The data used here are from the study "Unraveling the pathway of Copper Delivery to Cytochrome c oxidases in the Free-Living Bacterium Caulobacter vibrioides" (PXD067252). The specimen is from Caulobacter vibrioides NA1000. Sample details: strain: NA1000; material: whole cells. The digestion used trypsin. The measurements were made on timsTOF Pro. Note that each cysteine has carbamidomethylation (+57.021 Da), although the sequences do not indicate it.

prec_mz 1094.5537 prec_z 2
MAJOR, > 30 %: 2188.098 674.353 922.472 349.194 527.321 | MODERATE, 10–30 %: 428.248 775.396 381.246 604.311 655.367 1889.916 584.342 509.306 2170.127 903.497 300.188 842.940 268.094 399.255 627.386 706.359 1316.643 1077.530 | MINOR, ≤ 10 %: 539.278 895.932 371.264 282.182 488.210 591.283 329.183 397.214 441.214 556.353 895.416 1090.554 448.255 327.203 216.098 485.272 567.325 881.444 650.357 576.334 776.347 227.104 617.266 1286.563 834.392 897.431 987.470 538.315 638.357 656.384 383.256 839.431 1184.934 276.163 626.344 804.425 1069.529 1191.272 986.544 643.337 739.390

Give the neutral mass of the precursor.
Applying (m/z − 1.00728) × 2 yields 2187.093 Da.

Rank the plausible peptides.
VVTVQGAFTESFFTPEVAMK
Estimated probability: 0.99
Close rivals: nothing close

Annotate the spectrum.
282.182 b3-H2O | 300.188 b3 | 349.194 y3 | 371.264 a4 | 381.246 b4-H2O | 399.255 b4 | 428.248 int. VTVQ | 448.255 y4 | 509.306 b5-H2O | 527.321 b5 | 584.342 b6 | 638.357 b7-NH3 | 655.367 b7 | 674.353 y6 | 775.396 y7 | 895.416 y16^2 | 903.497 b9 | 922.472 y8 | 1069.529 y9

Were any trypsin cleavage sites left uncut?
No, none.

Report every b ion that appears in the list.
b3, b4, b5, b6, b7 and b9.

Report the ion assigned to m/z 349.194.
m/z 349.194 = y3; the last 3 residues (AMK), charge 1+.